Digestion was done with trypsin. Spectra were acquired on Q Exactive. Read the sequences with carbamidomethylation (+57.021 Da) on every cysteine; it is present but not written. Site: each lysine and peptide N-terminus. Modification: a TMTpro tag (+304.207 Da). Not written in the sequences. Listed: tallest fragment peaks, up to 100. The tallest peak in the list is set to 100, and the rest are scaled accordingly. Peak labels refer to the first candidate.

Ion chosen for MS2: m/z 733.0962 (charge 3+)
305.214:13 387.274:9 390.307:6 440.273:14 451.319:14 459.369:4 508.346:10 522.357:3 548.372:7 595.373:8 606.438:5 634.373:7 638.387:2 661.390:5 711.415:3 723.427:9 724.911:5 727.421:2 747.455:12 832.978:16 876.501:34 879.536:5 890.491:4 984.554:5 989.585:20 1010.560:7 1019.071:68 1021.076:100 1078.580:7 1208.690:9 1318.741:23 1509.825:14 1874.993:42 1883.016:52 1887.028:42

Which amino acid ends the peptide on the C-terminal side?
Lysine, i.e. K.

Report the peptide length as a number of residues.
The peptide is 14 residues long.

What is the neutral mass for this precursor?
2196.267 Da = 3 × (m/z − 1.00728).

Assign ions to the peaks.
305.214: whole tag | 390.307: a1 | 440.273: y5 2+ | 451.319: y1 | 508.346: y2 | 595.373: y3 | 634.373: b3 | 661.390: y9 2+ | 723.427: y4 | 727.421: precursor-NH3 3+ | 747.455: b4 | 832.978: y12 2+ | 876.501: b5 | 879.536: y5 | 890.491: y13 2+ | 989.585: b6 | 1078.580: y7-NH3 | 1208.690: y8 | 1318.741: b9

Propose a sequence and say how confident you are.
IDTIEIITDRQSGK
Estimated probability: 99%
Next best: none found

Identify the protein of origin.
Heterogeneous nuclear ribonucleoproteins A2/B1 (HNRNPA2B1, P22626), residues 138 to 151.

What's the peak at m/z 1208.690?
Ion: y8. m/z: 1208.690. Corresponds to the last 8 residues (ITDRQSGK), charge 1+.

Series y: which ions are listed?
y1, y2, y3, y4, y5, y8, y9, y12 and y13.

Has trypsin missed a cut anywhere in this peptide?
The enzyme failed to cut after R10, giving a count of 1.